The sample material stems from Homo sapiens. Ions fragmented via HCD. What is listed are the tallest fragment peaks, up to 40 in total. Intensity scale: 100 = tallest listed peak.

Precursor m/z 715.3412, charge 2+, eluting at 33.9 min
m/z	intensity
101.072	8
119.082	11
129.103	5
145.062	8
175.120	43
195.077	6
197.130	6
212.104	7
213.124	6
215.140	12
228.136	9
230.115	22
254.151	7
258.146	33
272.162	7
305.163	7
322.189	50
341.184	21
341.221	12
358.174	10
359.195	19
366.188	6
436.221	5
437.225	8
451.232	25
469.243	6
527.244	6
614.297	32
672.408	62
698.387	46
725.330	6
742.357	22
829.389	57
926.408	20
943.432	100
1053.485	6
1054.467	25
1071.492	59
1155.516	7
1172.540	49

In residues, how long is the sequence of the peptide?
The peptide has 12 residues.

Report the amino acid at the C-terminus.
Arginine (R)

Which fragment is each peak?
175.120 [y1], 322.189 [y2], 451.232 [y3], 614.297 [y4], 742.357 [y5], 829.389 [y6], 943.432 [y7], 1071.492 [y8], 1172.540 [y9], 145.062 [b2], 258.146 [b3], 359.195 [b4], 305.163 [y2-NH3], 725.330 [y5-NH3], 926.408 [y7-NH3], 1053.485 [y8-H2O], 1054.467 [y8-NH3], 527.244 [y8-H2O++], 1155.516 [y9-NH3], 341.184 [b4-H2O], 469.243 [b5-H2O], 197.130 [int LT-H2O], 212.104 [int TQ-H2O], 215.140 [int LT], 230.115 [int TQ], 254.151 [int GLT-H2O], 272.162 [int GLT], 101.072 [Q immonium]

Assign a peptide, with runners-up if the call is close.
{"SGLTQNSQYEFR": 0.99}